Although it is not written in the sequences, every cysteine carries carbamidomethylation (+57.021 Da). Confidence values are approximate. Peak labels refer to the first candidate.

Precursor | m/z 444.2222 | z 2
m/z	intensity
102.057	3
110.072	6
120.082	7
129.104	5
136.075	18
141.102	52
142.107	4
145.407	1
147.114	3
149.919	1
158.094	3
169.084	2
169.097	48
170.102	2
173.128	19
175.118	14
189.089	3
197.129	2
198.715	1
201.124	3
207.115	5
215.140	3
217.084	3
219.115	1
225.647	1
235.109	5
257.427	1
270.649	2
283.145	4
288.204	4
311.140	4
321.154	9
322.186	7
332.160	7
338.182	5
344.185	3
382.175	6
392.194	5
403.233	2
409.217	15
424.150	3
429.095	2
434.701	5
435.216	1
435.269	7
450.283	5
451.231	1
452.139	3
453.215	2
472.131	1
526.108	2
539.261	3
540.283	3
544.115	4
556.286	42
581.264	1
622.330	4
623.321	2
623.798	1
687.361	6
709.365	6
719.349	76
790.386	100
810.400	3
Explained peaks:
175.118 y1
338.182 y2
409.217 y3
556.286 y4
719.349 y5
790.386 y6
169.097 b2
332.160 b3
158.094 y1-NH3
321.154 y2-NH3
392.194 y3-NH3
539.261 y4-NH3
141.102 a2
435.216 p-H2O++
235.109 int. AY
283.145 int. YF-CO
311.140 int. YF
382.175 int. AYF
453.215 int. AYFA
120.082 imm. F
136.075 imm. Y
142.107 a2 isotope
170.102 b2 isotope
Candidate peptides: {"PAYFAYR": "99%"}
Molecular formula: C44H58N10O10
Intensity explained: 75%
Bond coverage: 6 of 6
Source protein: Annexin A10 (ANXA10, Q9UJ72)
Organism: Homo sapiens
Observed mass: 886.430 Da

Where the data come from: The sample comes from Homo sapiens. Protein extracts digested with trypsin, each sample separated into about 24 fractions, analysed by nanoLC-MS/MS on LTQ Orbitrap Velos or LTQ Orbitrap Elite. Digest: trypsin. Which fragmentation method? HCD.